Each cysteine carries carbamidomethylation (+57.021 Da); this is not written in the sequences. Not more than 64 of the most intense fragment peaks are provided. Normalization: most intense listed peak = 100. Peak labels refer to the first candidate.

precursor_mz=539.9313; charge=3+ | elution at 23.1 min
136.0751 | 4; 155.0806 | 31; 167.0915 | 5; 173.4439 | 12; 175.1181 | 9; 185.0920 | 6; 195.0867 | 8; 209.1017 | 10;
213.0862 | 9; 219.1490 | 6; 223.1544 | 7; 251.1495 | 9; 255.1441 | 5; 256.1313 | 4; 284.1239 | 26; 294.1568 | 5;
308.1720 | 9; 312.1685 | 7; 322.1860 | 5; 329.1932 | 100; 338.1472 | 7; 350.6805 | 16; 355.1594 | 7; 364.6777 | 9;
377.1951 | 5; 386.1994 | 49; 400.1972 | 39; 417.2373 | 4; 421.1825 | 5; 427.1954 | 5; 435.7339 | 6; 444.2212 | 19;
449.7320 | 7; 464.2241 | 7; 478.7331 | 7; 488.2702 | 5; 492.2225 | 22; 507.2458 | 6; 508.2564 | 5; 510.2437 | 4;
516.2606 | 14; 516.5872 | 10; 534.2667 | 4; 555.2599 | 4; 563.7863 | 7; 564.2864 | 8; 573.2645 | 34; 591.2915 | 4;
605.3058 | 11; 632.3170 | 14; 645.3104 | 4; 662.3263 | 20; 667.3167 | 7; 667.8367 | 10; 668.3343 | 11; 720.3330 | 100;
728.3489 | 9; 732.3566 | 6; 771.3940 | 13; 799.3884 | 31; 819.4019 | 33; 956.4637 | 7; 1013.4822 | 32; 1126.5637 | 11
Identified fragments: 175.12 (y1 +R), 329.19 (y3 +GP), 444.22 (y4 +D), 573.26 (y5 +E), 720.33 (y6 +F), 819.40 (y7 +V), 956.46 (y8 +H), 478.73 (y8²⁺), 1013.48 (y9 +G), 507.25 (y9²⁺), 1126.56 (y10 +L), 563.79 (y10²⁺), 632.32 (y11²⁺ +H), 667.84 (y12²⁺ +A), 732.36 (y13²⁺ +E), 155.08 (b2 +(+26.02)-AG), 284.12 (b3 +E), 355.16 (b4 +A), 492.22 (b5 +H), 605.31 (b6 +L), 662.33 (b7 +G), 799.39 (b8 +H), 400.20 (b8²⁺), 449.73 (b9²⁺ +V), 255.14 (y2-NH3), 312.17 (y3-NH3), 427.20 (y4-NH3), 555.26 (y5-H2O), 256.13 (a3), 464.22 (a5), 771.39 (a8), 167.09 (internal-GH-CO), 195.09 (internal-GH), 209.10 (internal-AH), 223.15 (internal-HL-CO), 251.15 (internal-HL), 294.16 (internal-GHV), 308.17 (internal-HLG), 322.19 (internal-AHL), 338.15 (internal-EAH), 564.29 (y10²⁺ iso1), 668.33 (y12²⁺ iso1)
First choice: (+26.02)-AGEAHLGHVFEDGPR (prob. 85%); none of these (prob. 15%)
Precursor error: +1.6 ppm
Explained intensity: 79%
Cleavages seen: 12 of 14
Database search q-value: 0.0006
Source protein: Multifunctional fusion protein (msrB, D5RDT2)
Taxon: Fusobacterium nucleatum
Observed mass: 1616.772 Da

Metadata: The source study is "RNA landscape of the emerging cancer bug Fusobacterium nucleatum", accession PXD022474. Sampled organism(s): Fusobacterium nucleatum subsp. nucleatum ATCC 23726. The protease used was trypsin. Instrument and fragmentation method: Orbitrap Fusion, HCD.